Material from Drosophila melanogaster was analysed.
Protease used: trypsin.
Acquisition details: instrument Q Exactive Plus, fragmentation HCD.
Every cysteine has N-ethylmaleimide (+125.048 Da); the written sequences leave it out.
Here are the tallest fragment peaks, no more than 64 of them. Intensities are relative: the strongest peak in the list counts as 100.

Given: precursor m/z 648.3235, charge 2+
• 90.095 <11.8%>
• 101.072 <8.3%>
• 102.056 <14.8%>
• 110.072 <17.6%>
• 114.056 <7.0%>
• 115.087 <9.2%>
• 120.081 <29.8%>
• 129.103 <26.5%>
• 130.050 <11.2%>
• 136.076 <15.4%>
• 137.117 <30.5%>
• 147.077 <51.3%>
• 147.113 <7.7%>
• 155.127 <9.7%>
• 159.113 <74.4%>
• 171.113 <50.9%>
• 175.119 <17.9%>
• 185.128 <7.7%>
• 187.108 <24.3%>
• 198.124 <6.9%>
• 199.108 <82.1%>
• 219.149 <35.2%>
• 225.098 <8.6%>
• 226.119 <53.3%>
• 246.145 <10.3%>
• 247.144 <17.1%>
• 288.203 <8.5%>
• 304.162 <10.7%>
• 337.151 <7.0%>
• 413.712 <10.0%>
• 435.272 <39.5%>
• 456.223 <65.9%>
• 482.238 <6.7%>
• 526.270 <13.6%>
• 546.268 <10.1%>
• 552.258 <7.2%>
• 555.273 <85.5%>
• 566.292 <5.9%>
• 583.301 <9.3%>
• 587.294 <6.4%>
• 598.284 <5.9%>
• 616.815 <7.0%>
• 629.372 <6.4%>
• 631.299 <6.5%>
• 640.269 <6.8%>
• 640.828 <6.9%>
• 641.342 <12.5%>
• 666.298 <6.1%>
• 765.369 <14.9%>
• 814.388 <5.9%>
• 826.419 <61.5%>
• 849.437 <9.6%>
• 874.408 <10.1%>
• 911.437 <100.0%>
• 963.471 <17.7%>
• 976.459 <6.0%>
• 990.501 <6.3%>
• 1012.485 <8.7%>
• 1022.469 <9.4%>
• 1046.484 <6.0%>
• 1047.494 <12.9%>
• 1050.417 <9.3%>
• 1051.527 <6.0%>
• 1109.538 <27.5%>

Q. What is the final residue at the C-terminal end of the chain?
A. Q, glutamine.

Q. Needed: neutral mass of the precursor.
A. 1294.632 Da, calculated as (m/z − 1.00728) × 2.

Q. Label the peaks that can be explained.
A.
m/z 101.072: imm Q
m/z 110.072: imm H
m/z 130.050: y1-NH3
m/z 136.076: imm Y
m/z 147.077: y1
m/z 159.113: a2
m/z 187.108: b2
m/z 246.145: y2
m/z 456.223: y8++
m/z 546.268: y10-H2O++
m/z 552.258: int(PGPHY)
m/z 555.273: y10++
m/z 587.294: int(PTPGPH)
m/z 666.298: int(PGPHYN)
m/z 814.388: y7
m/z 911.437: y8
m/z 1012.485: y9
m/z 1109.538: y10

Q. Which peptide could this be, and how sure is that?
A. SVPTPGPHYNVQ 0.99

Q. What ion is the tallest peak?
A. The peak at m/z 911.437 is assigned to y8, which represents the last 8 residues (PGPHYNVQ), charge 1+.

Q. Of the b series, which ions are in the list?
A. b2.

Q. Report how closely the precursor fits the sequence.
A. theoretical_mz=648.3226; error=+1.4 ppm.